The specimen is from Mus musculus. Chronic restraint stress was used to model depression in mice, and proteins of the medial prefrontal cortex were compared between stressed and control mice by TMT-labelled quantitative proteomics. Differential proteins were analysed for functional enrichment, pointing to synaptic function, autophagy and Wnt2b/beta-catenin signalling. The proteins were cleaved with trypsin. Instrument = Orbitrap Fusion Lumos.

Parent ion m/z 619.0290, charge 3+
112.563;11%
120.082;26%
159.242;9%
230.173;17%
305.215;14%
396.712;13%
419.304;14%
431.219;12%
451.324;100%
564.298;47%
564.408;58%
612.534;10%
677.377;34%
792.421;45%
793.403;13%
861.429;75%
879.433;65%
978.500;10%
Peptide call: [+304.2071]-GDSLDSVEALIK[+304.2071]
Assignment confidence: possible, 50%
Other possibilities: [+304.2071]-GDSLDSVEALLK[+304.2071], possible, 50%
Mass alone cannot separate the I and L versions.
Matched peaks, taking the likeliest candidate: 305.215 (intact tag); 451.324 (y1); 564.298 (b3); 564.408 (y2); 677.377 (b4); 792.421 (b5); 861.429 (b6-18); 879.433 (b6); 978.500 (b7)